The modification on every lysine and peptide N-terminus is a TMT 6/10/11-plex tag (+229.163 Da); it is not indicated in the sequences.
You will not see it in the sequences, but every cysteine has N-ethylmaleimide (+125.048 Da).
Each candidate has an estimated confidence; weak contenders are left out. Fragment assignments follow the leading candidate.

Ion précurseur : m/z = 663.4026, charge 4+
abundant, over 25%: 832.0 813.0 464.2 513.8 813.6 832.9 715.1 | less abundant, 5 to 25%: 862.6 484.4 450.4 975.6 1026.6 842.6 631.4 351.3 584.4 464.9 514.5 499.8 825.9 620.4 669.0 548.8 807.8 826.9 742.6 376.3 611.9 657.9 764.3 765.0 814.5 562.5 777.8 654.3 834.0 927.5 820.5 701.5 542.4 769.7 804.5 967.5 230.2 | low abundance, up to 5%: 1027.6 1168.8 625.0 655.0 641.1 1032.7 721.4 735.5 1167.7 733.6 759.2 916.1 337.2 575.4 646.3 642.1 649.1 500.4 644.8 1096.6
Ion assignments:
m/z 351.3: b_2++
m/z 376.3: y_1
m/z 464.2: b_4++
m/z 484.4: y_4++
m/z 513.8: b_5++
m/z 548.8: y_5++
m/z 562.5: b_6++
m/z 584.4: y_6++
m/z 611.9: b_7++
m/z 657.9: y_7++
m/z 669.0: b_8++
m/z 701.5: b_2
m/z 715.1: y_8++
m/z 742.6: b_9++
m/z 813.0: y_10++
m/z 820.5: y_3
m/z 842.6: b_11++
m/z 862.6: y_11++
m/z 916.1: b_12++
m/z 927.5: b_4
m/z 967.5: y_4
m/z 975.6: y_13++
m/z 1026.6: b_5
m/z 1027.6: b_5 M+1
m/z 1032.7: y_14++
m/z 1096.6: y_5
m/z 1167.7: y_6
Candidate sequences:
* KNPEVPVNFAEFSKK (99%)
Elemental formula: C112[13C]16H204N24[15N]4O31; Precursor mass error: +5.6 ppm; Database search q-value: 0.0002; Precursor neutral mass: 2649.581 Da; Order not shown by the fragments: P3-E4, S13-K14

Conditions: The origin of the sample is Mus musculus. Protease: trypsin. Fragmentation: CID; instrument: LTQ Orbitrap Velos. MS2 resolution: low (0.5 m/z tolerance).